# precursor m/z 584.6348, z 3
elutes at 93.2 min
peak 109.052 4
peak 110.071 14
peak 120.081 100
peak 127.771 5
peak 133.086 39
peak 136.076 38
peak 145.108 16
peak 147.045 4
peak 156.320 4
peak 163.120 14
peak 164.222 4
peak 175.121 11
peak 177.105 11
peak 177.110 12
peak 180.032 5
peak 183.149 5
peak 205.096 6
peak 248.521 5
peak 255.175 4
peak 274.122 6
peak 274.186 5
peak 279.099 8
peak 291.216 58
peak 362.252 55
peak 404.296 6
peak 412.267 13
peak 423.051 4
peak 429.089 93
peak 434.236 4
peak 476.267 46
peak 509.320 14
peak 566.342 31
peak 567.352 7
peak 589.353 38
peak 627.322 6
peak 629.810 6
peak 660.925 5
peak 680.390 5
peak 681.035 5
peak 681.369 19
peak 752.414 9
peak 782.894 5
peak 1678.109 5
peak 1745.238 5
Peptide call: (itraq4)-M(ox)LAIYDGFDGFAK(itraq4)
Certainty: 99%
Lower-ranked matches: none
PTMs: an iTRAQ 4-plex tag on the N-terminus, oxidation on M1 and an iTRAQ 4-plex tag on K13
Chemical formula: C76[13C]6H122N16[15N]2O22S
Monoisotopic mass: 1750.8844 Da
Explained intensity: 63%
Organism: Homo sapiens
Observed mass: 1750.883 Da
What each peak is: imm. F (120.081), imm. Y (136.076), tag ion (145.108), GF-CO internal (177.105), GF internal (205.096), y1-NH3 (274.186), YD internal (279.099), y1 (291.216), y2 (362.252), b3-CH4SO (412.267), b3 (476.267), y3 (509.320), y4 (566.342), y4 M+1 (567.352), b4 (589.353), y10-H2O 2+ (629.810), y5 (681.369), b5 (752.414)

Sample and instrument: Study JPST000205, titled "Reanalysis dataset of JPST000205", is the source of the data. Sample: Homo sapiens. Protein cleavage by trypsin. The data come from LTQ Orbitrap Velos.